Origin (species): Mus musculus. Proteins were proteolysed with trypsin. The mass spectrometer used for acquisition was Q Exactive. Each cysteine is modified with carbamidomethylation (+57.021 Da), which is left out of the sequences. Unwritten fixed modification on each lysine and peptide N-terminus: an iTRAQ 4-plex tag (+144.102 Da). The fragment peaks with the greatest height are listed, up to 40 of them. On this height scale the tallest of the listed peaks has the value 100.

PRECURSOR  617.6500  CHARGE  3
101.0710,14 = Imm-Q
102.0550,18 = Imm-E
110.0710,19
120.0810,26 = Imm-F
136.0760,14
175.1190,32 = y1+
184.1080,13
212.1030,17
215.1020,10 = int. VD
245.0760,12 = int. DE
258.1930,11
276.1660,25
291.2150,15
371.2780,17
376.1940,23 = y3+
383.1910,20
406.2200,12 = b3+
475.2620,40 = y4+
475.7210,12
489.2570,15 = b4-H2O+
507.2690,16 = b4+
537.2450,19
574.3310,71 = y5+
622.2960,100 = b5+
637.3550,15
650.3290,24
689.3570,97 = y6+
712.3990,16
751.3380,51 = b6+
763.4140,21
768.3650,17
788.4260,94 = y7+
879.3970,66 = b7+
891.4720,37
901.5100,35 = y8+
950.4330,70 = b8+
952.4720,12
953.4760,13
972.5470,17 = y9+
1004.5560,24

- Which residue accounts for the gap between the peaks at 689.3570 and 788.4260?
  The gap equals 99.0690 and corresponds to valine (V), which has a residue mass of 99.0684.

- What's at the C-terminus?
  The residue is arginine (R).

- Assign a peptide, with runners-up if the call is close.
  GFGTDEQAIVDVVSNR (0.99)

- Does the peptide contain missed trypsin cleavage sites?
  Zero.

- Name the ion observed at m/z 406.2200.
  mz=406.2200; ion=b3+; description=the first 3 residues (GFG), charge 1+